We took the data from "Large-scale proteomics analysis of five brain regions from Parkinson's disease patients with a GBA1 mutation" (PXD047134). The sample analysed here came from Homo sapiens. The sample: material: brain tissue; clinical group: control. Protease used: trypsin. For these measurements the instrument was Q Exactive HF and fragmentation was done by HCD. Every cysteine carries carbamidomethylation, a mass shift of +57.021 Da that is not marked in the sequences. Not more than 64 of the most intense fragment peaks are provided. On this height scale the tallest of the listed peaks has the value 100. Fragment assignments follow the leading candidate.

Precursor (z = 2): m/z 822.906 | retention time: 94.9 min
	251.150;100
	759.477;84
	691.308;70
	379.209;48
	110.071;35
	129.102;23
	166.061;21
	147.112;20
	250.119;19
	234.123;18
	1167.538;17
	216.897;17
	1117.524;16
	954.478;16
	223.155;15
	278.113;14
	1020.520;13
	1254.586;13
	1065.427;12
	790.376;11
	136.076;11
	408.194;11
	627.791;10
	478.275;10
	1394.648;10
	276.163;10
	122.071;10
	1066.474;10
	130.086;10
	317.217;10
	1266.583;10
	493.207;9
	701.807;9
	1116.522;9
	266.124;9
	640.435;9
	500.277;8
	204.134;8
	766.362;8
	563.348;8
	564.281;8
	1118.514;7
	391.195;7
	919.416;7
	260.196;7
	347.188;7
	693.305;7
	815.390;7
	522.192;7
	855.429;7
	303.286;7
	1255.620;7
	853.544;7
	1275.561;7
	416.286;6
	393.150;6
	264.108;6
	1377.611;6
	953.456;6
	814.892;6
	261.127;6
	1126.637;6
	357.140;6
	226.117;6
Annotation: 147.112 [y_1 +K]; 204.134 [y_2 +G]; 493.207 [y_4 +CE]; 691.308 [y_6 +PT]; 790.376 [y_7 +V]; 919.416 [y_8 +E]; 1066.474 [y_9 +F]; 1167.538 [y_10 +T]; 1266.583 [y_11 +V]; 1394.648 [y_12 +Q]; 766.362 [y_13(2+) +H]; 251.150 [b_2 +LH]; 379.209 [b_3 +Q]; 478.275 [b_4 +V]; 855.429 [b_7 +TFE]; 129.102 [y_1-18]; 130.086 [y_1-17]; 1377.611 [y_12-17]; 223.155 [a_2]; 266.124 [HQ internal]; 110.071 [Imm-H]
Best candidate: LHQVTFEVPTCEGK (almost certain)
Elemental formula: C72H113N19O23S | Monoisotopic mass: 1643.7977 Da | Matched intensity: 48% | Cleavages seen: 11 of 13 | Species: Homo sapiens | Precursor neutral mass: 1643.797 Da | Residues the ladder does not order: P9-T10, C11-E12